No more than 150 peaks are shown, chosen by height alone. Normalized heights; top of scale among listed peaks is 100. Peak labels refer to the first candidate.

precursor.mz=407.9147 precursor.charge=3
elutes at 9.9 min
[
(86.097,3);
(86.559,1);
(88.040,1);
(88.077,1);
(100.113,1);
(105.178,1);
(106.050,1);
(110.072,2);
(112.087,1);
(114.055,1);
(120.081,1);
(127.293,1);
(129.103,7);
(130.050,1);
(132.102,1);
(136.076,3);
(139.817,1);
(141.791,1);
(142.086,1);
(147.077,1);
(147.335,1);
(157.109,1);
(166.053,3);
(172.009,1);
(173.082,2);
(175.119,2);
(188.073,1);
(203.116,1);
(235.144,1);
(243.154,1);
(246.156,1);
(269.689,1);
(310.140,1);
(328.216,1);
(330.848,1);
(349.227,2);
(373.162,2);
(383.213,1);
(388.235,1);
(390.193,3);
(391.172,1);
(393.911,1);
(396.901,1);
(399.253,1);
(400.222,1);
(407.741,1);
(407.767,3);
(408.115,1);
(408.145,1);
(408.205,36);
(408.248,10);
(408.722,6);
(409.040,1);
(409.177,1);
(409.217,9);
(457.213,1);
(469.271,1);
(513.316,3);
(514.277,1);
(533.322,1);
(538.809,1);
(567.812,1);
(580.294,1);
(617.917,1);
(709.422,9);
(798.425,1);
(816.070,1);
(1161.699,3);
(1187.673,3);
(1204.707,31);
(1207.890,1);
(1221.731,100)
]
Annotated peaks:
175.119: y1+ +R
246.156: y2+ +A
383.213: y3+ +H
709.422: y6+ +AVR
469.271: y8++ +LD
513.316: b4+
157.109: y1-H2O+
538.809: y9-NH3++
1221.731: p+
86.097: imm L/I
88.040: imm D
110.072: imm H
112.087: imm R-NH3
Matches:
  KRLDAVRHAR: 60%
Precursor neutral mass: 1220.722 Da

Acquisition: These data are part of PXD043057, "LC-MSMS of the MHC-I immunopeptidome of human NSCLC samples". Source organism: Homo sapiens. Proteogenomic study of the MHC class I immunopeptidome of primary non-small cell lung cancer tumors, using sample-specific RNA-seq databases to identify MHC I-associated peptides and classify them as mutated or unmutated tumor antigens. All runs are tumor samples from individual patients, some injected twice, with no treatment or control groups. Experimental condition: material: lung tumor tissue; clinical group: non-small cell lung carcinoma; extract: MHC class I immunoprecipitation (W6/32), eluted peptides. Prep note: protease digestion skipped. Tandem mass spectra were obtained on orbitrap.